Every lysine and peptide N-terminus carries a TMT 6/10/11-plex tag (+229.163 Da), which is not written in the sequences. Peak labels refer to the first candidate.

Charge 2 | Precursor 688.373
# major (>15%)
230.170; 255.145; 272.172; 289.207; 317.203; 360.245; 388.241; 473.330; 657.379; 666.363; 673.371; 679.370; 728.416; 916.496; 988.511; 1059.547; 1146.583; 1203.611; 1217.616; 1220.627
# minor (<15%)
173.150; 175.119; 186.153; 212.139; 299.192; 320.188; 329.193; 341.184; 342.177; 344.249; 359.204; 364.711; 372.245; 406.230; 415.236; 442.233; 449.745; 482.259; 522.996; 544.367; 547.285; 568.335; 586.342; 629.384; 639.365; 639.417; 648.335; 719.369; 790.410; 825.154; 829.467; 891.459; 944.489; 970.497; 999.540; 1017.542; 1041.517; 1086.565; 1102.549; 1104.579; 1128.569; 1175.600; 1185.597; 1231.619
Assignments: {"175.119": "y1+ +R", "272.172": "y2+ +P", "359.204": "y3+ +S", "547.285": "y5+ +ST", "648.335": "y6+ +T", "719.369": "y7+ +A", "790.410": "y8+ +A", "891.459": "y9+ +T", "988.511": "y10+ +P", "1059.547": "y11+ +A", "317.203": "b1+ +S", "388.241": "b2+ +A", "586.342": "b4+ +PT", "657.379": "b5+ +A", "728.416": "b6+ +A", "829.467": "b7+ +T", "916.496": "b8+ +S", "1017.542": "b9+ +T", "1104.579": "b10+ +S", "255.145": "y2-NH3+", "342.177": "y3-NH3+", "970.497": "y10-H2O+", "568.335": "b4-H2O+", "639.365": "b5-H2O+", "999.540": "b9-H2O+", "1086.565": "b10-H2O+", "289.207": "a1+", "360.245": "a2+", "629.384": "a5+", "679.370": "precursor-H2O++", "341.184": "int APTA", "442.233": "int PTAAT", "230.170": "tag ion"}
Best match: SAPTAATSTSPR
How sure: 99%
Modifications: only the fixed ones; Molecular formula: C54[13C]4H99N16[15N]O21; Calculated mass: 1374.7306 Da; Backbone bonds with an ion: 11 of 11; Observed mass: 1374.731 Da; Order not shown by the fragments: none

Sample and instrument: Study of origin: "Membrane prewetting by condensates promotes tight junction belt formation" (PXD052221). Taxonomy: Canis lupus familiaris. Conditions of this sample: strain: MDCK-II. enzyme=trypsin. Spectra were acquired on Orbitrap Fusion Lumos.